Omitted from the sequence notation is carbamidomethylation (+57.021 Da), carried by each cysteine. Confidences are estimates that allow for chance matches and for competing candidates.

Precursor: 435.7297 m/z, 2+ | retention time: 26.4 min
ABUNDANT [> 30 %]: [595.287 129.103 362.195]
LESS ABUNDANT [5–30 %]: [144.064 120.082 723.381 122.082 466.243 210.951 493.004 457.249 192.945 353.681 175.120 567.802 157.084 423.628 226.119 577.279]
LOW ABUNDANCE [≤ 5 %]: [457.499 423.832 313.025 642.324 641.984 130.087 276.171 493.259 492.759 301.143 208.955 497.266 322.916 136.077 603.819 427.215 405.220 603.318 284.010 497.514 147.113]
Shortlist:
- FKEQYR [0.80]
Measured neutral mass: 869.445 Da
Ion assignments: 595.287 y4, 362.195 y5²⁺, 120.082 immonium F, 723.381 y5, 466.243 y3, 353.681 y5-NH3²⁺, 175.120 y1, 577.279 y4-H2O, 276.171 b2, 136.077 immonium Y, 427.215 prec-NH3²⁺, 405.220 b3

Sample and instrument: Species: Homo sapiens. Proteolytic enzyme: trypsin. Tandem mass spectra were obtained by HCD.